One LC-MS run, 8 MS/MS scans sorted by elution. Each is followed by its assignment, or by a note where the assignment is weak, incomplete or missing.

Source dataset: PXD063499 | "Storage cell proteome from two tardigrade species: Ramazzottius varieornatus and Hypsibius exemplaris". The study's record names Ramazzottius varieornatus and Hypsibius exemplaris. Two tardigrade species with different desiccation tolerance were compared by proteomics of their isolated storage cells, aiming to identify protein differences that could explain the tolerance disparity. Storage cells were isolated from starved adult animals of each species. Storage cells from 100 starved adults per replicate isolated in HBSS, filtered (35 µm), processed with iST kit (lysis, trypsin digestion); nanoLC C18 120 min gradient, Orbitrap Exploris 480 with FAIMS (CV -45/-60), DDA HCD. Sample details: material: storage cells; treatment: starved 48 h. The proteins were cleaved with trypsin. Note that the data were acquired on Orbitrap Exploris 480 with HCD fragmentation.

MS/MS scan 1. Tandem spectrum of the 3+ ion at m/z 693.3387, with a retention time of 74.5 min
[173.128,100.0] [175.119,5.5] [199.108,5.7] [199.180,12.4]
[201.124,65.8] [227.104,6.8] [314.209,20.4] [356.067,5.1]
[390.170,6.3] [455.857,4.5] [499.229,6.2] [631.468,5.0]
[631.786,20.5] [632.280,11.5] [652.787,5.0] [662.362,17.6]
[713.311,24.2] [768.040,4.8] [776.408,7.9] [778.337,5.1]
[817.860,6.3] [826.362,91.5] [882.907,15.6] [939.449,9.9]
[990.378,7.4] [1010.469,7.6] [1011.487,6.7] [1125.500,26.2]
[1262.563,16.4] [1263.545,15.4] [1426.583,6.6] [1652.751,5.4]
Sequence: TVLLPEYHDM[+31.9898]ANPYQVR
Match confidence: strong, 85%
Modified residues: dioxidation on M10
Formula: C92H140N24O29S
Intensity explained: 82%
Species: Ramazzottius varieornatus
Order taken from the database: T1-V2, P5-E6, M10-A11, P13-V16
Peak annotations:
[173.128,100.0][a2] [175.119,5.5][y1] [199.108,5.7][int PE-CO] [199.180,12.4][n/a]
[201.124,65.8][b2] [227.104,6.8][int PE] [314.209,20.4][b3] [356.067,5.1][n/a]
[390.170,6.3][int PEY] [455.857,4.5][n/a] [499.229,6.2][n/a] [631.468,5.0][n/a]
[631.786,20.5][y10^2+] [632.280,11.5][n/a] [652.787,5.0][n/a] [662.362,17.6][y5]
[713.311,24.2][y11^2+] [768.040,4.8][n/a] [776.408,7.9][y6] [778.337,5.1][n/a]
[817.860,6.3][y13-NH3^2+] [826.362,91.5][y13^2+] [882.907,15.6][y14^2+] [939.449,9.9][y15^2+]
[990.378,7.4][n/a] [1010.469,7.6][y8] [1011.487,6.7][n/a] [1125.500,26.2][y9]
[1262.563,16.4][y10] [1263.545,15.4][n/a] [1426.583,6.6][n/a] [1652.751,5.4][n/a]

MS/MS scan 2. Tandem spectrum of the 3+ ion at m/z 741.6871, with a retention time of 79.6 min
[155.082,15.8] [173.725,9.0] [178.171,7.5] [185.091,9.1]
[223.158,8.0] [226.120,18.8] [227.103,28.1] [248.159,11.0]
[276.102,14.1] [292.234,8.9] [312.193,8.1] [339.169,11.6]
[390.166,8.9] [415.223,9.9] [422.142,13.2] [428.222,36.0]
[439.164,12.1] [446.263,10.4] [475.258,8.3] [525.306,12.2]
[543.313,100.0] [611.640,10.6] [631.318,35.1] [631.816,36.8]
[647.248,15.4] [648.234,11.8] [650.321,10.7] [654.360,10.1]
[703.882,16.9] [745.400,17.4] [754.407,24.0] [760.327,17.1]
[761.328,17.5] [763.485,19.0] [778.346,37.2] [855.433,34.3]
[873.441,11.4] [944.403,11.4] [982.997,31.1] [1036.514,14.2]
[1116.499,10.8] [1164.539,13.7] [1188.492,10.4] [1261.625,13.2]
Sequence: QM[+15.9949]YPEIPSPGAYW[+15.9949]QPPTTK
Match confidence: moderate, 70%
Peak annotations:
[155.082,15.8][int PG] [173.725,9.0][n/a] [178.171,7.5][n/a] [185.091,9.1][int PS]
[223.158,8.0][n/a] [226.120,18.8][int QP] [227.103,28.1][int PE] [248.159,11.0][y2]
[276.102,14.1][b2] [292.234,8.9][n/a] [312.193,8.1][n/a] [339.169,11.6][int PSPG]
[390.166,8.9][int YPE] [415.223,9.9][n/a] [422.142,13.2][b3-NH3] [428.222,36.0][y7-H2O^2+]
[439.164,12.1][b3] [446.263,10.4][y4] [475.258,8.3][n/a] [525.306,12.2][y5-H2O]
[543.313,100.0][y5] [611.640,10.6][n/a] [631.318,35.1][y11^2+] [631.816,36.8][y11^2+ isotope]
[647.248,15.4][b5-H2O] [648.234,11.8][b5-NH3] [650.321,10.7][n/a] [654.360,10.1][n/a]
[703.882,16.9][n/a] [745.400,17.4][n/a] [754.407,24.0][n/a] [760.327,17.1][b6-H2O]
[761.328,17.5][b6-NH3] [763.485,19.0][n/a] [778.346,37.2][b6] [855.433,34.3][y7-H2O]
[873.441,11.4][y7] [944.403,11.4][b8-H2O] [982.997,31.1][n/a] [1036.514,14.2][y8]
[1116.499,10.8][b10] [1164.539,13.7][n/a] [1188.492,10.4][n/a] [1261.625,13.2][y11]

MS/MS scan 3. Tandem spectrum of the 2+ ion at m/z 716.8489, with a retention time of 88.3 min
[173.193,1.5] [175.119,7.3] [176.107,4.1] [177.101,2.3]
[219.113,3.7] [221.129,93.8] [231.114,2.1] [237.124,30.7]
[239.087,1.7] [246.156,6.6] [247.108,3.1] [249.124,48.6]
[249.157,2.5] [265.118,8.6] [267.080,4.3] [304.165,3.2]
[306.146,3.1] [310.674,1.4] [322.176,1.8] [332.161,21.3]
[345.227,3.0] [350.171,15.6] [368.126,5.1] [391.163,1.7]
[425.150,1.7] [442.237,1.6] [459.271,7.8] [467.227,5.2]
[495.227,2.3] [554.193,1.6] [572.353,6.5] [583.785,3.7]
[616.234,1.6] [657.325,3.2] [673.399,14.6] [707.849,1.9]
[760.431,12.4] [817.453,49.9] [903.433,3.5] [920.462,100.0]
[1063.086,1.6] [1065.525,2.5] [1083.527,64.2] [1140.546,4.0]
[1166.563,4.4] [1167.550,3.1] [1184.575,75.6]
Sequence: TFTYCGSTLNVAR
Match confidence: very strong, 99%
Modified residues: none
Formula: C62H97N17O20S
Intensity explained: 94%
Order taken from the database: T1-F2
Peak annotations:
[173.193,1.5][n/a] [175.119,7.3][y1] [176.107,4.1][n/a] [177.101,2.3][n/a]
[219.113,3.7][n/a] [221.129,93.8][a2] [231.114,2.1][b2-H2O] [237.124,30.7][int TY-CO]
[239.087,1.7][int YC-CO] [246.156,6.6][y2] [247.108,3.1][int TY-H2O] [249.124,48.6][b2]
[249.157,2.5][n/a] [265.118,8.6][int TY] [267.080,4.3][int YC] [304.165,3.2][n/a]
[306.146,3.1][n/a] [310.674,1.4][n/a] [322.176,1.8][a3] [332.161,21.3][b3-H2O]
[345.227,3.0][y3] [350.171,15.6][b3] [368.126,5.1][int TYC] [391.163,1.7][n/a]
[425.150,1.7][int TYCG] [442.237,1.6][y4-NH3] [459.271,7.8][y4] [467.227,5.2][n/a]
[495.227,2.3][b4-H2O] [554.193,1.6][n/a] [572.353,6.5][y5] [583.785,3.7][y11-H2O^2+]
[616.234,1.6][n/a] [657.325,3.2][y12-H2O^2+] [673.399,14.6][y6] [707.849,1.9][parent-H2O^2+]
[760.431,12.4][y7] [817.453,49.9][y8] [903.433,3.5][y9-NH3] [920.462,100.0][y9]
[1063.086,1.6][n/a] [1065.525,2.5][y10-H2O] [1083.527,64.2][y10] [1140.546,4.0][n/a]
[1166.563,4.4][y11-H2O] [1167.550,3.1][y11-NH3] [1184.575,75.6][y11]

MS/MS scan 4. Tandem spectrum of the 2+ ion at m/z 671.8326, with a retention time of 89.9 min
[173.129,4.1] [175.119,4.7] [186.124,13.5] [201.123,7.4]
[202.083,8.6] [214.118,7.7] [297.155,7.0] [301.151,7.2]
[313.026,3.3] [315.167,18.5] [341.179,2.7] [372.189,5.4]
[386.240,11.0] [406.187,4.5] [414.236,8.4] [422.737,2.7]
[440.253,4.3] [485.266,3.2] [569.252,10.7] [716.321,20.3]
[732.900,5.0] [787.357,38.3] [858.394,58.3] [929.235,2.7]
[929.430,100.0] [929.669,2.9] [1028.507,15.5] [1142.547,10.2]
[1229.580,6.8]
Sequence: LSNVAAAFYQCR
Match confidence: very strong, 99%
Modified residues: none
Formula: C59H91N17O17S
Intensity explained: 93%
Species: Ramazzottius varieornatus
Order taken from the database: Q10-C11
Peak annotations:
[173.129,4.1][a2] [175.119,4.7][y1] [186.124,13.5][int NV-CO] [201.123,7.4][b2]
[202.083,8.6][int SN] [214.118,7.7][int NV] [297.155,7.0][b3-H2O] [301.151,7.2][int SNV]
[313.026,3.3][n/a] [315.167,18.5][b3] [341.179,2.7][n/a] [372.189,5.4][int SNVA]
[386.240,11.0][a4] [406.187,4.5][y3] [414.236,8.4][b4] [422.737,2.7][n/a]
[440.253,4.3][n/a] [485.266,3.2][n/a] [569.252,10.7][y4] [716.321,20.3][y5]
[732.900,5.0][n/a] [787.357,38.3][y6] [858.394,58.3][y7] [929.235,2.7][n/a]
[929.430,100.0][y8] [929.669,2.9][n/a] [1028.507,15.5][y9] [1142.547,10.2][y10]
[1229.580,6.8][y11]

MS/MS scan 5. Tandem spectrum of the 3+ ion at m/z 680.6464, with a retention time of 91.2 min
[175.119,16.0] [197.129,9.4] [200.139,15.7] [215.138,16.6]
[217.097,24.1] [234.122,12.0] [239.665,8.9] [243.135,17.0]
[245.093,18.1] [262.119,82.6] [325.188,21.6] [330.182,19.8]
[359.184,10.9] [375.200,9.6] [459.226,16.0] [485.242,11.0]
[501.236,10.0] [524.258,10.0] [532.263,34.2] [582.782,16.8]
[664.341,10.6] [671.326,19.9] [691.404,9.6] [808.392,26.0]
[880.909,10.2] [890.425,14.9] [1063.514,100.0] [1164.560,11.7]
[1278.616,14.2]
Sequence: FNLEEENTPSAHFFW[+15.9949]R
Match confidence: moderate, 75%
Peak annotations:
[175.119,16.0][y1] [197.129,9.4][n/a] [200.139,15.7][n/a] [215.138,16.6][int LE-CO]
[217.097,24.1][n/a] [234.122,12.0][a2] [239.665,8.9][n/a] [243.135,17.0][int LE]
[245.093,18.1][b2-NH3] [262.119,82.6][b2] [325.188,21.6][n/a] [330.182,19.8][n/a]
[359.184,10.9][y2-H2O] [375.200,9.6][b3] [459.226,16.0][n/a] [485.242,11.0][n/a]
[501.236,10.0][n/a] [524.258,10.0][y3] [532.263,34.2][y8^2+] [582.782,16.8][y9^2+]
[664.341,10.6][n/a] [671.326,19.9][y4] [691.404,9.6][n/a] [808.392,26.0][y5]
[880.909,10.2][y14-H2O^2+] [890.425,14.9][n/a] [1063.514,100.0][y8] [1164.560,11.7][y9]
[1278.616,14.2][y10]

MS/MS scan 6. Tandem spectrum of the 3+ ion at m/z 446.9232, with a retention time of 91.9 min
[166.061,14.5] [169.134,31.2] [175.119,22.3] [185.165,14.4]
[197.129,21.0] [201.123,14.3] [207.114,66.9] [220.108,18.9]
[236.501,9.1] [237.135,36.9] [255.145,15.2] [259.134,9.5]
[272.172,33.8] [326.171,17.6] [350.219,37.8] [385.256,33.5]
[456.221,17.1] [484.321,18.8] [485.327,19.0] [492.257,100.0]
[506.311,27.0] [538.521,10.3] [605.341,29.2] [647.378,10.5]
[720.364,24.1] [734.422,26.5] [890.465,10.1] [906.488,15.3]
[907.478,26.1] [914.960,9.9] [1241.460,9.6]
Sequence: VHLVGLDIFT[-18.0106]SR
Match confidence: weak, 60%
Also possible: VHLVGLDIFTS[-18.0106]R - very weak, 30%
Species: Ramazzottius varieornatus
Peak annotations, assuming the first:
[166.061,14.5][n/a] [169.134,31.2][n/a] [175.119,22.3][y1] [185.165,14.4][n/a]
[197.129,21.0][n/a] [201.123,14.3][n/a] [207.114,66.9][n/a] [220.108,18.9][n/a]
[236.501,9.1][n/a] [237.135,36.9][b2] [255.145,15.2][n/a] [259.134,9.5][n/a]
[272.172,33.8][n/a] [326.171,17.6][n/a] [350.219,37.8][b3] [385.256,33.5][n/a]
[456.221,17.1][n/a] [484.321,18.8][n/a] [485.327,19.0][n/a] [492.257,100.0][y4]
[506.311,27.0][b5] [538.521,10.3][n/a] [605.341,29.2][y5] [647.378,10.5][n/a]
[720.364,24.1][y6] [734.422,26.5][b7] [890.465,10.1][y8] [906.488,15.3][n/a]
[907.478,26.1][n/a] [914.960,9.9][n/a] [1241.460,9.6][n/a]

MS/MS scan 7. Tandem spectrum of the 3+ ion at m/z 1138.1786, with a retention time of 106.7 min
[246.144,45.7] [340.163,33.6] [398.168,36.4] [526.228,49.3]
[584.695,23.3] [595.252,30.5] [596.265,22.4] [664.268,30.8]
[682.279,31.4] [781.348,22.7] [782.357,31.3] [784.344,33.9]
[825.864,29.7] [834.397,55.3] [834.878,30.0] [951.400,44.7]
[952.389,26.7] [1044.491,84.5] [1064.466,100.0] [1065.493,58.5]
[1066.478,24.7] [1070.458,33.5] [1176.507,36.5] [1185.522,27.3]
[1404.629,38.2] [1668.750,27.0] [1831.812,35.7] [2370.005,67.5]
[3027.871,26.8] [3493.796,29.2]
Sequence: TEPNWHGELPN[+0.9840]QYTYGYGNFPNGQQSSVLGG
Match confidence: weak, 50%
Also possible: TEPN[+0.9840]WHGELPNQYTYGYGNFPNGQQSSVLGG - very weak, 20%; TEPNWHGELPNQ[+0.9840]YTYGYGNFPNGQQSSVLGG - very weak, 15%
Species: Ramazzottius varieornatus
Peak annotations, assuming the first:
[246.144,45.7][y3] [340.163,33.6][n/a] [398.168,36.4][n/a] [526.228,49.3][n/a]
[584.695,23.3][n/a] [595.252,30.5][n/a] [596.265,22.4][n/a] [664.268,30.8][n/a]
[682.279,31.4][n/a] [781.348,22.7][n/a] [782.357,31.3][n/a] [784.344,33.9][b13^2+]
[825.864,29.7][b14-H2O^2+] [834.397,55.3][n/a] [834.878,30.0][b14^2+] [951.400,44.7][b8]
[952.389,26.7][n/a] [1044.491,84.5][n/a] [1064.466,100.0][b9] [1065.493,58.5][n/a]
[1066.478,24.7][n/a] [1070.458,33.5][n/a] [1176.507,36.5][b20-H2O^2+] [1185.522,27.3][b20^2+]
[1404.629,38.2][b12] [1668.750,27.0][b14] [1831.812,35.7][b15] [2370.005,67.5][b20]
[3027.871,26.8][n/a] [3493.796,29.2][n/a]

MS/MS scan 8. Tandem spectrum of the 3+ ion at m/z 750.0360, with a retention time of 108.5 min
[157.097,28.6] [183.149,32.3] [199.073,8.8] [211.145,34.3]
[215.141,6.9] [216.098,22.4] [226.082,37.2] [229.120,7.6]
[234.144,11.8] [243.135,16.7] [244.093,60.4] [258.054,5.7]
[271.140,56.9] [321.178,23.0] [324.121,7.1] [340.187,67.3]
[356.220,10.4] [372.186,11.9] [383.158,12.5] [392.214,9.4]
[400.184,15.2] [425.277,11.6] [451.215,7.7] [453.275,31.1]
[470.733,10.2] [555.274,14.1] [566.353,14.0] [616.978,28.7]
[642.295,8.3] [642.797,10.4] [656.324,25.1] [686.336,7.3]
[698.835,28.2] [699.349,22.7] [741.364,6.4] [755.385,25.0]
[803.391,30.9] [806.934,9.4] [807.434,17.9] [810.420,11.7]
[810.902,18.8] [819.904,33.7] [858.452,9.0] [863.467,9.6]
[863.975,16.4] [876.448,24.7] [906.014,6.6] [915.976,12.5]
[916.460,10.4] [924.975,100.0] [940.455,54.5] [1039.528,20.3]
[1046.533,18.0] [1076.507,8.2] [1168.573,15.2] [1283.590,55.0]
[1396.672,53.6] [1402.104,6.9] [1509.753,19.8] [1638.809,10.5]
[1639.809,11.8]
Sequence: GVNEPLEILDEVHFTYASSK
Match confidence: strong, 90%
Modified residues: none
Formula: C101H154N24O34
Intensity explained: 82%
Species: Ramazzottius varieornatus
Order taken from the database: G1-V2, S19-K20
Peak annotations:
[157.097,28.6][b2] [183.149,32.3][int PL-CO] [199.073,8.8][n/a] [211.145,34.3][int PL]
[215.141,6.9][int LE-CO] [216.098,22.4][int NE-CO] [226.082,37.2][int NE-H2O] [229.120,7.6][int LD]
[234.144,11.8][y2] [243.135,16.7][int LE] [244.093,60.4][int NE] [258.054,5.7][n/a]
[271.140,56.9][b3] [321.178,23.0][y3] [324.121,7.1][n/a] [340.187,67.3][int EPL]
[356.220,10.4][int LEI] [372.186,11.9][a4] [383.158,12.5][b4-NH3] [392.214,9.4][y4]
[400.184,15.2][b4] [425.277,11.6][n/a] [451.215,7.7][n/a] [453.275,31.1][n/a]
[470.733,10.2][y8^2+] [555.274,14.1][y5] [566.353,14.0][int PLEIL] [616.978,28.7][n/a]
[642.295,8.3][y11^2+] [642.797,10.4][y11^2+ isotope] [656.324,25.1][y6] [686.336,7.3][n/a]
[698.835,28.2][y12^2+] [699.349,22.7][n/a] [741.364,6.4][n/a] [755.385,25.0][y13^2+]
[803.391,30.9][y7] [806.934,9.4][n/a] [807.434,17.9][n/a] [810.420,11.7][n/a]
[810.902,18.8][y14-H2O^2+] [819.904,33.7][y14^2+] [858.452,9.0][n/a] [863.467,9.6][n/a]
[863.975,16.4][n/a] [876.448,24.7][y15^2+] [906.014,6.6][n/a] [915.976,12.5][y16-H2O^2+]
[916.460,10.4][y16-NH3^2+] [924.975,100.0][y16^2+] [940.455,54.5][y8] [1039.528,20.3][y9]
[1046.533,18.0][y18^2+] [1076.507,8.2][n/a] [1168.573,15.2][y10] [1283.590,55.0][y11]
[1396.672,53.6][y12] [1402.104,6.9][n/a] [1509.753,19.8][y13] [1638.809,10.5][y14]
[1639.809,11.8][y14 isotope]